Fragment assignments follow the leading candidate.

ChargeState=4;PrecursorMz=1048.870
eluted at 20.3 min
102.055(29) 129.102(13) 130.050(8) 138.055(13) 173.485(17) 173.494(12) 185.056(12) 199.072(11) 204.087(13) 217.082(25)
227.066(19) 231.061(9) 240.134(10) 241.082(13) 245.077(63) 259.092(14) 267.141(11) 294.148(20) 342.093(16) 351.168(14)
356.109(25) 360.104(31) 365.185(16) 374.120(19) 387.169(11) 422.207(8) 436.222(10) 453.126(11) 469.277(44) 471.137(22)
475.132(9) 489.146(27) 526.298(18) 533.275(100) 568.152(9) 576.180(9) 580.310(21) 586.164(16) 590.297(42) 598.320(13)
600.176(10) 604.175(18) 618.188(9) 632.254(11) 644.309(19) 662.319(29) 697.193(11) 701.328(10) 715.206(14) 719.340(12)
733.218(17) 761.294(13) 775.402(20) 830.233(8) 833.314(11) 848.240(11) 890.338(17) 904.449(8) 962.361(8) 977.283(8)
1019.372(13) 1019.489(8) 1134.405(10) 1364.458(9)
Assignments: {"y2 +M[Oxidation]K": 294.148, "y3 +A": 365.185, "y4 +A": 436.222, "y5 +P": 533.275, "y5^2": 267.141, "y6 +E": 662.319, "y7 +I": 775.402, "y8 +E": 904.449, "b5": 632.254, "b6 +E": 761.294, "b7 +E": 890.338, "b8 +E": 1019.372, "b9 +D": 1134.405, "b11 +DD": 1364.458, "y1-H2O": 129.102, "y5-CH4SO": 469.277, "y6-CH4SO": 598.320, "y6-H2O": 644.309, "int PAA": 240.134, "int EDD-H2O": 342.093, "int DEE-H2O": 356.109, "int EDD": 360.104, "int DEE": 374.120, "int PAAM[Oxidation]": 387.169, "int EDDD": 475.132, "int EEDD": 489.146, "imm. E": 102.055}
Sequence: [Carbamidomethyl]-KEDSDEEEDDDSEEDEEDDEDEDEDEDEIEPAAM[Oxidation]K (confidence 20%); else KED[Carbamidomethyl]SDEEEDDDSEEDEEDDEDEDEDEDEIEPAAM[Oxidation]K (confidence 5%); else KEDSD[Carbamidomethyl]EEEDDDSEEDEEDDEDEDEDEDEIEPAAM[Oxidation]K (confidence 5%)
Localization is not certain.
Precursor neutral mass: 4191.451 Da

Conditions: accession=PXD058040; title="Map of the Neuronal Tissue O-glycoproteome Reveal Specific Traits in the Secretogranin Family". The sample material stems from Homo sapiens. The protein sample was treated with trypsin for digestion. Recorded with HCD fragmentation (instrument: Orbitrap Fusion).